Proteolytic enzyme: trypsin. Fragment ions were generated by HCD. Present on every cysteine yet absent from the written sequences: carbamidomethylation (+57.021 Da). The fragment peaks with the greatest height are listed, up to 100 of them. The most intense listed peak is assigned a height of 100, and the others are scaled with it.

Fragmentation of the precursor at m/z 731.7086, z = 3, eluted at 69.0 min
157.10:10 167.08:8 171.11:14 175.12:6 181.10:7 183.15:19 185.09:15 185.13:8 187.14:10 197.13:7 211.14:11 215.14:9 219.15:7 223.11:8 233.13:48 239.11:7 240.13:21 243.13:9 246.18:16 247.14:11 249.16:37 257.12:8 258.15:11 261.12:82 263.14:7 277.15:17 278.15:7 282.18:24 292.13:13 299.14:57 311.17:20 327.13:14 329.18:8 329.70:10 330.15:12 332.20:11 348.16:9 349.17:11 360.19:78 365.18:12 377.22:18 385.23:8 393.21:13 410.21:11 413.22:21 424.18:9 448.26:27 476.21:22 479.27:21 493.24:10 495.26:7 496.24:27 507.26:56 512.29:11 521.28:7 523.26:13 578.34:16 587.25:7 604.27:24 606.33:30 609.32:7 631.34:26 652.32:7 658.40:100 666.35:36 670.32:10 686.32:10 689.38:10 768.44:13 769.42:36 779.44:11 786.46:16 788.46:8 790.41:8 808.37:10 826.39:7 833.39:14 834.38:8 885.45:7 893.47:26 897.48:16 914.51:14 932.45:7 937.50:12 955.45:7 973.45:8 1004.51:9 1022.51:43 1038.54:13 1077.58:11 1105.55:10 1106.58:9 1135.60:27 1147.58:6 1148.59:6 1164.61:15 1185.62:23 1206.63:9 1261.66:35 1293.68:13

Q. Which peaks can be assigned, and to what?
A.
- 246.18: y2
- 377.22: y3
- 448.26: y4
- 658.40: y6
- 329.70: y6(2+)
- 786.46: y7
- 914.51: y8
- 1077.58: y9
- 1164.61: y10
- 1261.66: y11
- 631.34: y11(2+)
- 327.13: b2
- 424.18: b3
- 587.25: b4
- 686.32: b5
- 833.39: b6
- 932.45: b7
- 360.19: y3-NH3
- 769.42: y7-NH3
- 897.48: y8-NH3
- 1147.58: y10-NH3
- 299.14: a2
- 282.18: int(PIA)
- 330.15: int(PSY-H2O)
- 348.16: int(PSY)
- 410.21: int(YVF)
- 413.22: int(PIAM)
- 476.21: int(PSYQ)
- 507.26: int(PYVF)
- 512.29: int(PIAMV)
- 604.27: int(PSYQQ)
- 606.33: int(PYVFV)
- 1148.59: y10-NH3 M+1

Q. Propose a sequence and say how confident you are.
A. YYPYVFVPSYQQPIAMVK (confidence 99%)
Looks chimeric with: GLSALENLGLFSDK, charge 2, m/z 732.39; its peaks: b2 171.11, b3 258.15, b4 329.18, y3 349.17, y4 496.24, y5 609.32, y6 666.35, y8 893.47, y9 1022.51, y10 1135.60